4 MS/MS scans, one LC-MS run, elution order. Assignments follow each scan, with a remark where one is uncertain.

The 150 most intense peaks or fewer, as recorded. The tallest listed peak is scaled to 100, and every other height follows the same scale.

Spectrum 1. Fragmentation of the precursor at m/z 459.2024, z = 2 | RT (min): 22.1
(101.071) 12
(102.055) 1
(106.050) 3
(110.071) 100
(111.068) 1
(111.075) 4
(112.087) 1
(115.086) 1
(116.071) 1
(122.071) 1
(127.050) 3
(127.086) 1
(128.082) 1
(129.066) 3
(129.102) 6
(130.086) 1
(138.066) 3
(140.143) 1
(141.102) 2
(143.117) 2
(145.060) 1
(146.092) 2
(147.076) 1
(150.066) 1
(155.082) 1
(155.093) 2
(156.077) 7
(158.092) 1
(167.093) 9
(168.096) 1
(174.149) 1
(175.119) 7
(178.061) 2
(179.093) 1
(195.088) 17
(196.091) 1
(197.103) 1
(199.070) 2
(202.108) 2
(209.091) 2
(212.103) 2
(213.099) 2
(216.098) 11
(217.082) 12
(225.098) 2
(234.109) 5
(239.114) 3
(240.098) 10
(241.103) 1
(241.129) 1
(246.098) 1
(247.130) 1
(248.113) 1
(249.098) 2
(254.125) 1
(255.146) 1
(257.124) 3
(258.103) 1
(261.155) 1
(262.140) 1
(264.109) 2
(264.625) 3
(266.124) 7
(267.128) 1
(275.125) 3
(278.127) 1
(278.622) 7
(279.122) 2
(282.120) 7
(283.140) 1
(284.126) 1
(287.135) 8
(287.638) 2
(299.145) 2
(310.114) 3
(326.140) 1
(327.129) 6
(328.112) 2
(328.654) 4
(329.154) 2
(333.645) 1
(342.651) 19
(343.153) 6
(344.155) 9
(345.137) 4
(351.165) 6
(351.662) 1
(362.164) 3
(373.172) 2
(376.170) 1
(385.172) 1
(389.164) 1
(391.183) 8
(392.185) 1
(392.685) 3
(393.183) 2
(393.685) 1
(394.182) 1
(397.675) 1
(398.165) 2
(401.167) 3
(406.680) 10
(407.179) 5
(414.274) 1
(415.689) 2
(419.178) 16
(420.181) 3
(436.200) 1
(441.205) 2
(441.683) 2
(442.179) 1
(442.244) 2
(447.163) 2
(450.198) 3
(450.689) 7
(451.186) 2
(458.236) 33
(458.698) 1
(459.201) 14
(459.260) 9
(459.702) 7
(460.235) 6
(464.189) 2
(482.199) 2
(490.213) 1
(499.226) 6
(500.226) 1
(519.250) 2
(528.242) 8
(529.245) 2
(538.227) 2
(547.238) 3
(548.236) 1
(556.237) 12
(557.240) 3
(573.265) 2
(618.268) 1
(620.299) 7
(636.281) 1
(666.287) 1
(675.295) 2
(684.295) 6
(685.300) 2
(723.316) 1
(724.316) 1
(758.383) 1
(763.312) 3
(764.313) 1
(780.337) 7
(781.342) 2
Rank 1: HGSHHQQS [0.99]
Modifications: none
Assignments: 110.071 [Imm-H] | 342.651 [b6 2+] | 195.088 [b2] | 419.178 [b4] | 459.201 [precursor 2+] | 556.237 [b5] | 101.071 [Imm-Q] | 217.082 [y2-NH3] | 216.098 [y2-H2O] | 406.680 [b7 2+] | 344.155 [y3-H2O] | 167.093 [a2] | 528.242 [a5] | 391.183 [a4] | 459.702 [precursor 2+ isotope] | 266.124 [internal-HQ] | 278.622 [b5 2+] | 282.120 [b3] | 780.337 [y7] | 450.689 [precursor-NH3 2+] | 343.153 [b6 2+ isotope] | 499.226 [y4] | 684.295 [b6] | 407.179 [b7 2+ isotope] | 234.109 [y2] | 111.075 [Imm-H isotope] | 345.137 [y3-NH3] | 401.167 [b4-H2O] | 420.181 [b4 isotope] | 257.124 [internal-QQ] | 106.050 [y1] | 275.125 [internal-HH] | 557.240 [b5 isotope] | 362.164 [y3] | 127.050 [internal-GS-H2O] | 763.312 [y7-NH3] | 450.198 [precursor-H2O 2+] | 781.342 [y7 isotope] | 529.245 [a5 isotope] | 685.300 [b6 isotope] | 264.109 [b3-H2O] | 451.186 [precursor-NH3 2+ isotope] | 279.122 [b5 2+ isotope] | 538.227 [b5-H2O] | 225.098 [internal-SH] | 398.165 [b7-NH3 2+] | 482.199 [y4-NH3] | 723.316 [y6] | 197.103 [internal-SH-CO] | 394.182 [internal-HQQ] | 636.281 [y5] | 500.226 [y4 isotope] | 392.185 [a4 isotope] | 247.130 [internal-HH-CO] | 267.128 [internal-HQ isotope] | 724.316 [y6 isotope] | 196.091 [b2 isotope] | 333.645 [b6-H2O 2+] | 666.287 [b6-H2O] | 145.060 [internal-GS] | 490.213 [internal-SHHQ] | 168.096 [a2 isotope] | 764.313 [y7-NH3 isotope] | 397.675 [b7-H2O 2+] | 618.268 [y5-H2O] | 254.125 [a3]

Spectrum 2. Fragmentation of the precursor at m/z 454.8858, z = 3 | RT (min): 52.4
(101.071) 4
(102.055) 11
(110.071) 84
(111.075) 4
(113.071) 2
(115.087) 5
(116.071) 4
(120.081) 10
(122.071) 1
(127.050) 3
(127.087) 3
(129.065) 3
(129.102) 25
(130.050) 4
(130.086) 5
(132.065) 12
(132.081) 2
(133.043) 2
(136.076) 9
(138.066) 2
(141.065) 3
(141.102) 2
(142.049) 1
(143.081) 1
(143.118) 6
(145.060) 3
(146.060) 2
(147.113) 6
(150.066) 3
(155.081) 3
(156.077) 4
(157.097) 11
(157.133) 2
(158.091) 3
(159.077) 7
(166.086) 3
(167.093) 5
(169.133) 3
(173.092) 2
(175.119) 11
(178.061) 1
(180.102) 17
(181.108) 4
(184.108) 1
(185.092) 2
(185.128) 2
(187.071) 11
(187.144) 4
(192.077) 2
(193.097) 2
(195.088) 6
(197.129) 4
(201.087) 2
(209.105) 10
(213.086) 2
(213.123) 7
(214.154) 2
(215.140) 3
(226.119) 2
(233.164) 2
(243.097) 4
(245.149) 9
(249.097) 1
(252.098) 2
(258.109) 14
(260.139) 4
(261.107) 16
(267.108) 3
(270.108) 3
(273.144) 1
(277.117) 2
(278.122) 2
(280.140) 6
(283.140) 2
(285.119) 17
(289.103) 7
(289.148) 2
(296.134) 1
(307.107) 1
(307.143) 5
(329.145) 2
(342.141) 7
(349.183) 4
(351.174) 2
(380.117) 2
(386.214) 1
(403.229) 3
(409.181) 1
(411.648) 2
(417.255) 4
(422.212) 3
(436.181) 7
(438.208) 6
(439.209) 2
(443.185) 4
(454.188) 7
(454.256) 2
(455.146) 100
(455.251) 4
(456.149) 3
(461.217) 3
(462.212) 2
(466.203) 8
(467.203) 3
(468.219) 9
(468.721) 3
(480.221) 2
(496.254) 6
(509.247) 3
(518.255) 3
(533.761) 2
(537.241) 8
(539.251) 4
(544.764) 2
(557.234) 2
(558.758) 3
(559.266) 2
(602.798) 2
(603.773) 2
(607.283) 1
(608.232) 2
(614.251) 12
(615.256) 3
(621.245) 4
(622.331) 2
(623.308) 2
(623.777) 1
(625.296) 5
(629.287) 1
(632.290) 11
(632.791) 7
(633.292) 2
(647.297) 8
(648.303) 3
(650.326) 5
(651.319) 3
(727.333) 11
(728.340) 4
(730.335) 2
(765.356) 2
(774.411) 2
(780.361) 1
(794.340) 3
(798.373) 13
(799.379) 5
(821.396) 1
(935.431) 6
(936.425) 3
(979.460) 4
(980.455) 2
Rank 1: VGEAAHALGNTGHE [0.99]
Modifications: none
Assignments: 110.071 [Imm-H] | 129.102 [a2] | 285.119 [y2] | 258.109 [internal-GEA] | 798.373 [y8] | 614.251 [y6] | 157.097 [b2] | 102.055 [Imm-E] | 727.333 [y7] | 632.290 [y13 2+] | 468.219 [y9 2+] | 632.791 [y13 2+ isotope] | 342.141 [y3] | 935.431 [y9] | 280.140 [internal-AAH] | 799.379 [y8 isotope] | 130.050 [y1-H2O] | 443.185 [y4] | 728.340 [y7 isotope] | 111.075 [Imm-H isotope] | 539.251 [y11 2+] | 468.721 [y9 2+ isotope] | 615.256 [y6 isotope] | 267.108 [y2-H2O] | 283.140 [b6 2+] | 633.292 [y13 2+ 2nd isotope] | 557.234 [y5] | 351.174 [internal-AAHA] | 603.773 [y12 2+] | 329.145 [internal-GEAA] | 278.122 [internal-TGH-H2O] | 296.134 [internal-TGH] | 780.361 [y8-H2O] | 623.777 [y13-NH3 2+] | 409.181 [internal-EAAH]

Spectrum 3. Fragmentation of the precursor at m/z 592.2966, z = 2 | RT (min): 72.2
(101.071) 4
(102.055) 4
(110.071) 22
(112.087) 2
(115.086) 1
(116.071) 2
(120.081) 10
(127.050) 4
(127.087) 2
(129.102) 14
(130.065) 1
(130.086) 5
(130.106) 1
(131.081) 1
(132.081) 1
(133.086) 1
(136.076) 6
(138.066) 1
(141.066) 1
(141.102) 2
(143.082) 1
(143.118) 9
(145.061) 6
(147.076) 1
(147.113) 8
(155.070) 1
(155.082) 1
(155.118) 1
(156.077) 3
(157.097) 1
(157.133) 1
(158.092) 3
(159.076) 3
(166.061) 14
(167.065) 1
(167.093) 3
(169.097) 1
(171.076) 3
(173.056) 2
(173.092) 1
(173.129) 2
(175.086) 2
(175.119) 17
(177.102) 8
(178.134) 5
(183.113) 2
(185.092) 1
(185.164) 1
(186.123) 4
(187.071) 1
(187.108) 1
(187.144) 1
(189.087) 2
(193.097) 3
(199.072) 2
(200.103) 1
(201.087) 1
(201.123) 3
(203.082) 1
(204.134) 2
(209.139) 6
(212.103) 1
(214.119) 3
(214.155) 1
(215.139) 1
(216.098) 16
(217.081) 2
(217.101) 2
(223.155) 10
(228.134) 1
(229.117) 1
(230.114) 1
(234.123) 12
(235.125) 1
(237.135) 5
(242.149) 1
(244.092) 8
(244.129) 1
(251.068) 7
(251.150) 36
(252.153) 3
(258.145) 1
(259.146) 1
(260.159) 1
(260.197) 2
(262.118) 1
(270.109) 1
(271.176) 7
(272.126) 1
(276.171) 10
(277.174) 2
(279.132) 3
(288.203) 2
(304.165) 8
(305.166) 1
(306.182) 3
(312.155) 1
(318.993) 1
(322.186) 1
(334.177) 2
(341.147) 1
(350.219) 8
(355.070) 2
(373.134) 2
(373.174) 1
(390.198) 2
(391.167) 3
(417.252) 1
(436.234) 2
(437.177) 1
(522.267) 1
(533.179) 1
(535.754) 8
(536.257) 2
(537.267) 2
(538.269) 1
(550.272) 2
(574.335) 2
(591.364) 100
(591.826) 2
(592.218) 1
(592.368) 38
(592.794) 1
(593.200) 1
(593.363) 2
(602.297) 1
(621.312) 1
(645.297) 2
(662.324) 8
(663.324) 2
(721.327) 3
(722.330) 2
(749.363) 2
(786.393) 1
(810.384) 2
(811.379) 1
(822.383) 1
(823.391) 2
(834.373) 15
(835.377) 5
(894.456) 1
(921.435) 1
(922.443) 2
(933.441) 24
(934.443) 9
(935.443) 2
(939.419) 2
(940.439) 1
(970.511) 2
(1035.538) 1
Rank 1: LHVD(cam)PENFR [0.90]
Modifications: carbamidomethylation on D4
Assignments: 251.150 [b2] | 933.441 [y7] | 110.071 [Imm-H] | 175.119 [y1] | 834.373 [y6] | 223.155 [a2] | 120.081 [Imm-F] | 934.443 [y7 isotope] | 662.324 [y5] | 350.219 [b3] | 535.754 [y8 2+] | 835.377 [y6 isotope] | 102.055 [Imm-E] | 252.153 [b2 isotope] | 158.092 [y1-NH3] | 436.234 [y3] | 663.324 [y5 isotope] | 536.257 [y8 2+ isotope] | 645.297 [y5-NH3] | 112.087 [Imm-R-NH3] | 935.443 [y7 2nd isotope] | 322.186 [y2] | 341.147 [internal-PEN] | 522.267 [b4]

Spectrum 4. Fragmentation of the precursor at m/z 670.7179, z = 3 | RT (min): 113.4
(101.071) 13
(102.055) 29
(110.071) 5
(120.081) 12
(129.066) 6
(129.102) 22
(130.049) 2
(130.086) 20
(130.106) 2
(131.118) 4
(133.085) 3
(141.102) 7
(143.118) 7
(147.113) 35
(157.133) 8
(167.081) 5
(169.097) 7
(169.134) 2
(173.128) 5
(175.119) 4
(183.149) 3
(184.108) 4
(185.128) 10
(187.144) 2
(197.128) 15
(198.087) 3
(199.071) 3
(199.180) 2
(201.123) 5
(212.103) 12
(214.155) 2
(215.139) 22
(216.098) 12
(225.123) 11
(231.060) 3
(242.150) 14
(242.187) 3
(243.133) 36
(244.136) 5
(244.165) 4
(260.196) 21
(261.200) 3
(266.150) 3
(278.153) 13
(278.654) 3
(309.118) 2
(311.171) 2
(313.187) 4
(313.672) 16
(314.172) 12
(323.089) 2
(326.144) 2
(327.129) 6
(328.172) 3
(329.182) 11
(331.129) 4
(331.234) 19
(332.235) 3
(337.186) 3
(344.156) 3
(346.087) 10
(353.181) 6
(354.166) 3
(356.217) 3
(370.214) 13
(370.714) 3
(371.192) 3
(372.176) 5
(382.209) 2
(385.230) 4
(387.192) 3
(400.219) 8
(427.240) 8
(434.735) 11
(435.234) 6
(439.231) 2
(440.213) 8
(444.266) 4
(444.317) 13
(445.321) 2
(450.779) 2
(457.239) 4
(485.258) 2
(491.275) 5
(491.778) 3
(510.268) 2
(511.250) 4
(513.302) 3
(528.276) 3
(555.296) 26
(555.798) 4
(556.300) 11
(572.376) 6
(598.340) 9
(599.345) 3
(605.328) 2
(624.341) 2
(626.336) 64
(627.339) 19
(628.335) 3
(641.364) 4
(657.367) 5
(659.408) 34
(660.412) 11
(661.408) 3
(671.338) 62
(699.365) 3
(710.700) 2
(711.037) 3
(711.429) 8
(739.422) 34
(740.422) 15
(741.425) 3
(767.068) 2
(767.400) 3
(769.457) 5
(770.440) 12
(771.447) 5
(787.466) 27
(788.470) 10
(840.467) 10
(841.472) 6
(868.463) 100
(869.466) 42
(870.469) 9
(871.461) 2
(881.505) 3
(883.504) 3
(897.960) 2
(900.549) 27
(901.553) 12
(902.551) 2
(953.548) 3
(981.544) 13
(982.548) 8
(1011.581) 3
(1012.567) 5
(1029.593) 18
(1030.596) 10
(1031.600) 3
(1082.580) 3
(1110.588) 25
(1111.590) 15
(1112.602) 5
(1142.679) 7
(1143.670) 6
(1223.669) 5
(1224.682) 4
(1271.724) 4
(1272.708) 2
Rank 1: (cam)-RNVQALEIELQSQLALK [0.70]
Assignments: 868.463 [b7] | 626.336 [b5] | 869.466 [b7 isotope] | 243.133 [internal-LE] | 147.113 [y1] | 739.422 [b6] | 659.408 [y6] | 102.055 [Imm-E] | 900.549 [y8] | 787.466 [y7] | 555.296 [b4] | 1110.588 [b9] | 215.139 [internal-LE-CO] | 129.102 [y1-H2O] | 260.196 [y2] | 130.086 [y1-NH3] | 627.339 [b5 isotope] | 331.234 [y3] | 1029.593 [y9] | 313.672 [b5 2+] | 1111.590 [b9 isotope] | 740.422 [b6 isotope] | 242.150 [internal-LQ] | 278.153 [b4 2+] | 370.214 [b6 2+] | 101.071 [Imm-Q] | 444.317 [y4] | 981.544 [b8] | 216.098 [internal-QS] | 770.440 [y7-NH3] | 314.172 [internal-ALE] | 901.553 [y8 isotope] | 329.182 [internal-LQS] | 556.300 [b4 isotope] | 434.735 [b7 2+] | 660.412 [y6 isotope] | 225.123 [internal-LE-H2O] | 1030.596 [y9 isotope] | 788.470 [y7 isotope] | 840.467 [a7] | 185.128 [internal-AL] | 870.469 [b7 2nd isotope] | 598.340 [a5] | 157.133 [internal-AL-CO] | 400.219 [internal-SQLA] | 711.429 [a6] | 427.240 [b3] | 982.548 [b8 isotope] | 1142.679 [y10] | 435.234 [b7 2+ isotope] | 572.376 [y5] | 353.181 [internal-ELQ-H2O] | 841.472 [a7 isotope] | 491.275 [b8 2+] | 771.447 [y7-NH3 isotope] | 1012.567 [y9-NH3] | 244.136 [internal-LE isotope] | 1223.669 [b10] | 372.176 [internal-EIE] | 769.457 [y7-H2O] | 1112.602 [b9 2nd isotope] | 1271.724 [y11] | 313.187 [internal-QAL] | 457.239 [internal-LQSQ] | 1224.682 [b10 isotope] | 385.230 [y7-H2O 2+] | 1031.600 [y9 2nd isotope] | 242.187 [y2-H2O] | 198.087 [internal-QS-H2O] | 370.714 [b6 2+ isotope] | 953.548 [a8] | 261.200 [y2 isotope] | 741.425 [b6 2nd isotope] | 1011.581 [y9-H2O] | 354.166 [internal-EIE-H2O] | 328.172 [b2] | 356.217 [internal-LEI] | 332.235 [y3 isotope] | 344.156 [internal-QSQ] | 278.654 [b4 2+ isotope] | 371.192 [internal-ELQ] | 599.345 [a5 isotope] | 491.778 [b8 2+ isotope] | 214.155 [internal-LQ-CO] | 311.171 [internal-LQS-H2O] | 450.779 [y8 2+] | 902.551 [y8 2nd isotope] | 326.144 [internal-QSQ-H2O] | 485.258 [internal-LEIE] | 130.106 [y1-H2O isotope] | 445.321 [y4 isotope]

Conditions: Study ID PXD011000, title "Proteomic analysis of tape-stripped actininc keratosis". Source organism: Homo sapiens. The study evaluates tape stripping of the stratum corneum as a non-invasive way to profile the skin proteome in actinic keratosis. Tape strips from lesional and normal skin of five patients were analysed by label-free LC-MS/MS, each in two technical replicate injections. Protease: trypsin. Instrument: Q Exactive, HCD.